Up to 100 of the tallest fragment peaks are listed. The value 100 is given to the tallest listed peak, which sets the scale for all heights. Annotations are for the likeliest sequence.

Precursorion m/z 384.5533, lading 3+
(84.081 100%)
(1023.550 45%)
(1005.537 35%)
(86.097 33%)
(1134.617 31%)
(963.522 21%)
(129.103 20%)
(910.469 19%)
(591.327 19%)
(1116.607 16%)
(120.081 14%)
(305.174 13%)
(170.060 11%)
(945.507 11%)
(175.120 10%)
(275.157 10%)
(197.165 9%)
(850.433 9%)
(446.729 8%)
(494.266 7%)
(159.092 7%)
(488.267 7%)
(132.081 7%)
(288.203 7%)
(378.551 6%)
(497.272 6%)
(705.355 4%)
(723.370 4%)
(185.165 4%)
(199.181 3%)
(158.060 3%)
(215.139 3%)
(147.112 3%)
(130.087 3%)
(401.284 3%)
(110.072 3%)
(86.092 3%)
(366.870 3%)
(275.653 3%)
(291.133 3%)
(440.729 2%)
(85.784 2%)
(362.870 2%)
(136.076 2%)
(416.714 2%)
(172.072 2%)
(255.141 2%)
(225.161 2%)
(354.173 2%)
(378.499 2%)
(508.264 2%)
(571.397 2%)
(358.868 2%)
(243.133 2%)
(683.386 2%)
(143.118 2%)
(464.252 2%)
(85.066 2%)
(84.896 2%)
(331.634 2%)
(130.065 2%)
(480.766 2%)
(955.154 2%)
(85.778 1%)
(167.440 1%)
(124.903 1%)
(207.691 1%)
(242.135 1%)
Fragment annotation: y1 175.120; y2 288.203; y3 401.284; y5 571.397; y8 910.469; y9 1023.550; b5++ 291.133; y6-NH3++ 354.173; y8-H2O++ 446.729; y9-H2O 1005.537; b2-NH3 225.161; b9-NH3++ 480.766; precursor-H2O+++ 378.551; imm. K-NH3 84.081; imm. L/I 86.097
Top hit: KLVSDGLIIR + a calcium ion in place of two protons (+37.947 Da) (site open)
Estimated probability: 90%
Observed mass: 1150.638 Da

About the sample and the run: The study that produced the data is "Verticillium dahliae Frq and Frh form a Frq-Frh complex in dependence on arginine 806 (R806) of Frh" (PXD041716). The sample under study is from Verticillium dahliae JR2. The sample: strain: JR2; material: mycelium; medium: simulated xylem medium; time: 2 days; extract: GFP pull-down eluate. The protease here was trypsin. Data acquired on Q Exactive HF. Charge deconvolution was applied to those fragments whose charge was readable.